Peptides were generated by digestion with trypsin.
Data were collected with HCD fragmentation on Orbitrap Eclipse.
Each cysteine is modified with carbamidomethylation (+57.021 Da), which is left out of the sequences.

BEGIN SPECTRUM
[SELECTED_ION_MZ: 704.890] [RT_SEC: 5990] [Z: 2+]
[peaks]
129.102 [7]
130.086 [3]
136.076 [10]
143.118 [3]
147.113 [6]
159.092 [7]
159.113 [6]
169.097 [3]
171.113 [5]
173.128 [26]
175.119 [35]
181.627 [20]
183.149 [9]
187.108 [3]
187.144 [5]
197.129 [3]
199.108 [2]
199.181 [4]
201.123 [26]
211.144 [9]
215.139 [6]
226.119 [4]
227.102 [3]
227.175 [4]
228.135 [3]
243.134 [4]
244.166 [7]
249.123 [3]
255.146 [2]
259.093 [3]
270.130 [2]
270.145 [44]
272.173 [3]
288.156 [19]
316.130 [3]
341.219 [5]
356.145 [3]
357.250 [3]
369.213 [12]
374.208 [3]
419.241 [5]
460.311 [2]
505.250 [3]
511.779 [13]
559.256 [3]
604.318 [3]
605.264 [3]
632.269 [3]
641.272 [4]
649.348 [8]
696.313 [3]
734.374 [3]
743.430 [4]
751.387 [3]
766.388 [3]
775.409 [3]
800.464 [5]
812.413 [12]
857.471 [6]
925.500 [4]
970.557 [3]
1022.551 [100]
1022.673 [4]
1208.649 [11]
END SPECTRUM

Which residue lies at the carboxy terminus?
Residue: arginine (R).

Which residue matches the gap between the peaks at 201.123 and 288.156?
Gap 87.033: serine (S), residue mass 87.032.

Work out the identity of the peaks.
136.08: Imm-Y, 159.11: int(SV-CO), 169.10: int(SV-H2O), 173.13: a2, 175.12: y1, 183.15: int(PL-CO), 187.11: int(SV), 197.13: int(VP), 201.12: b2, 211.14: int(PL), 255.15: y2-NH3, 270.15: b3-H2O, 272.17: y2, 288.16: b3, 369.21: b4-H2O, 374.21: int(PLY), 419.24: y3, 505.25: int(PLYM), 511.78: y8²⁺, 604.32: int(PLYMV), 649.35: y5, 751.39: int(PLYMVF), 812.41: y6, 925.50: y7, 1022.55: y8, 1208.65: y10

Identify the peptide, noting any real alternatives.
SLSVPLYMVFPR (prob. 0.99)

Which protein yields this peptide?
Vacuolar protein sorting-associated protein 26C (Vps26c, A0A8C2M4M6), residues 245 to 256 (not unique: other genes encoding it, 1).

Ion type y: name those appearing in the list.
y1, y2, y3, y5, y6, y7, y8 and y10.

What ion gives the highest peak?
The signal at m/z 1022.551 is annotated y8: the last 8 residues (PLYMVFPR), charge 1+.